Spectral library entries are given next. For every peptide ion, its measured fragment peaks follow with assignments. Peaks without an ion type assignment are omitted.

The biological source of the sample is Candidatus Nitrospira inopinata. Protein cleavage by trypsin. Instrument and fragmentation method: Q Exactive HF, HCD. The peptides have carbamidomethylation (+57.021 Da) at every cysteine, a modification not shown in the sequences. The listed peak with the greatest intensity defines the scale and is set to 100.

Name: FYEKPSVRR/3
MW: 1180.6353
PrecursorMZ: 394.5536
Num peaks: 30
84.045 4 immonium E-H2O
84.082 10 immonium K-NH3
102.056 5 immonium E
112.088 5 immonium R-NH3
120.081 100 immonium F
136.076 44 immonium Y
157.109 1 y1-H2O
158.093 1 y1-NH3
175.119 23 y1
265.119 5 int. YE-CO
283.145 23 a2
293.113 2 int. YE
299.177 3 y5-NH3^2+
307.691 26 y5^2+
311.139 2 b2
345.530 6 y8^3+
362.735 2 y6-H2O^2+
363.226 4 y6-NH3^2+
371.739 32 y6^2+
427.255 16 y7-H2O^2+
436.260 41 y7^2+
440.263 3 int. PSVR
508.787 2 y8-H2O^2+
509.280 4 y8-NH3^2+
517.321 2 y4
517.792 51 y8^2+
596.363 2 y5-H2O
597.348 11 y5-NH3
614.375 17 y5
725.444 1 y6-NH3
Match probability: 99%

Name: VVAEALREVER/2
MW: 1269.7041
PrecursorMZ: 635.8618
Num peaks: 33
102.055 5 immonium E
112.088 12 immonium R-NH3
157.109 5 y1-H2O
158.093 8 y1-NH3
171.113 5 int. VA
171.150 47 a2
173.092 5 int. AE-CO
175.119 100 y1
185.129 4 int. AL
199.145 31 b2
201.088 8 int. AE
229.119 10 int. EV
270.182 10 b3
272.124 3 int. AEA
287.136 3 y2-NH3
403.232 11 y3
436.752 25 y7^2+
501.274 3 y8^2+
532.278 7 y4
536.793 9 y9^2+
586.328 10 y10^2+
671.347 8 y5-NH3
739.447 4 b7
784.435 8 y6-NH3
855.471 13 y7-NH3
868.487 7 b8
967.560 4 b9
984.515 11 y8-NH3
1055.551 38 y9-NH3
1068.611 8 a10
1072.570 4 y9
1096.602 33 b10
1154.615 4 y10-NH3
Match probability: 99%

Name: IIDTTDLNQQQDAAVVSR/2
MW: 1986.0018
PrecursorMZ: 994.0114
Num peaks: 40
175.119 41 y1
199.181 43 a2
201.124 8 int. ID-CO
217.083 17 int. DT
227.176 24 b2
229.119 6 int. ID
262.152 49 y2
300.120 13 int. DTT-H2O
312.156 6 int. IDT-H2O
318.131 8 int. DTT
330.166 10 int. IDT
342.203 22 b3
343.162 8 int. DLN
361.220 72 y3
433.157 17 int. DTTD
443.253 10 b4
460.289 38 y4
526.289 9 b5-H2O
531.327 29 y5
602.363 48 y6
641.315 15 b6-H2O
659.326 25 b6
717.392 33 y7
828.425 13 y8-NH3
845.450 46 y8
955.499 7 y9-H2O
956.484 12 y9-NH3
973.509 49 y9
1083.559 7 y10-H2O
1084.540 17 y10-NH3
1101.568 46 y10
1198.585 18 y11-NH3
1215.610 100 y11
1328.695 40 y12
1426.699 7 y13-NH3
1443.720 39 y13
1544.769 22 y14
1645.823 13 y15
1743.815 6 y16-NH3
1760.845 31 y16
Match probability: 99%

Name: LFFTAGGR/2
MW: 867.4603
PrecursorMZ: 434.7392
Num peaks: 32
86.097 91 immonium L/I
112.088 4 immonium R-NH3
120.081 100 immonium F
157.109 1 y1-H2O
158.093 6 y1-NH3
173.092 2 int. TA
175.119 13 y1
215.114 3 y2-NH3
221.129 6 int. FT-CO
231.113 4 int. FT-H2O
232.140 1 y2
233.165 82 a2
249.124 5 int. FT
261.160 23 b2
267.149 8 int. FF-CO
272.136 7 y3-NH3
289.162 10 y3
295.145 3 int. FF
295.657 4 y6-H2O^2+
343.173 5 y4-NH3
360.199 25 y4
369.192 2 y7-H2O^2+
378.182 1 int. FFT-H2O
396.192 1 int. FFT
443.236 2 y5-H2O
444.221 2 y5-NH3
461.247 44 y5
590.305 8 y6-H2O
591.288 4 y6-NH3
608.316 85 y6
737.375 1 y7-H2O
755.385 12 y7
Match probability: 99%

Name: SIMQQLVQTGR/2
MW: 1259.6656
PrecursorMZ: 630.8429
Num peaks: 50
101.072 12 immonium Q
104.054 49 immonium M
158.093 3 y1-NH3
173.129 100 a2
175.119 13 y1
201.124 59 b2
214.156 2 int. QL-CO
215.114 2 y2-NH3
228.135 2 int. VQ
232.113 2 int. MQ-CO
232.141 13 y2
242.151 3 int. QL
257.125 9 int. QQ
260.107 40 int. MQ
311.171 2 int. VQT-H2O
314.154 3 b3-H2O
316.162 3 y3-NH3
329.182 2 int. VQT
332.164 9 b3
333.189 26 y3
341.219 3 int. QLV
370.209 2 int. QQL
388.166 15 int. MQQ
392.228 4 y7-H2O^2+
442.213 2 b4-H2O
443.238 5 y4-H2O
444.221 6 y4-NH3
456.258 23 y8-H2O^2+
460.223 4 b4
461.248 45 y4
501.249 5 int. IMQQ
522.270 4 y9-NH3^2+
530.783 2 y9^2+
543.293 2 y5-NH3
560.316 58 y5
570.271 3 b5-H2O
571.253 2 b5-NH3
588.282 5 b5
656.379 2 y6-NH3
673.401 61 y6
683.354 2 b6-H2O
701.368 3 b6
783.448 5 y7-H2O
784.433 14 y7-NH3
801.459 75 y7
911.509 4 y8-H2O
912.491 18 y8-NH3
929.518 46 y8
1043.533 5 y9-NH3
1060.559 49 y9
Match probability: 99%